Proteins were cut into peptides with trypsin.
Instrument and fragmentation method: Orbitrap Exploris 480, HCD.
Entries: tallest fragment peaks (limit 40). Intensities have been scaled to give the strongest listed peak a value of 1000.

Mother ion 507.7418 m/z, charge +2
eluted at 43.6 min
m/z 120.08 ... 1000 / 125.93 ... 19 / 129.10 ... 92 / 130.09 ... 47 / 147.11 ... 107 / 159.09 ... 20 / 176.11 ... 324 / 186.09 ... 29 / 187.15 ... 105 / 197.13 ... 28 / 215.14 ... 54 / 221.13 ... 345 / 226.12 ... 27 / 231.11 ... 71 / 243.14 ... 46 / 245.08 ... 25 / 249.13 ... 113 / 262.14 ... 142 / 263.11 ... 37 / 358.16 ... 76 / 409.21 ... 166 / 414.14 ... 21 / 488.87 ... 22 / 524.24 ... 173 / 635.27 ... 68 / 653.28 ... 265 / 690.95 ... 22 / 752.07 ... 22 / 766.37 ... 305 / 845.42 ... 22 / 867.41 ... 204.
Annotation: 120.08 = imm F, 129.10 = y1-H2O, 130.09 = y1-NH3, 147.11 = y1, 187.15 = int(TI-CO), 197.13 = int(TI-H2O), 215.14 = int(TI), 221.13 = a2, 231.11 = b2-H2O, 243.14 = int(IE), 245.08 = int(ED), 249.13 = b2, 262.14 = y2, 263.11 = int(DF), 358.16 = int(IED), 409.21 = y3, 524.24 = y4, 635.27 = y5-H2O, 653.28 = y5, 766.37 = y6, 867.41 = y7
Top hit: FTIEDFDK (prob. 0.99)
Molecular formula: C47H67N9O16 | Calculated monoisotopic mass: 1013.4706 Da | Precursor error: -1.5 ppm | Share of listed intensity explained: 87% | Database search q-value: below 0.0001 | Order not fixed by the main ion series: none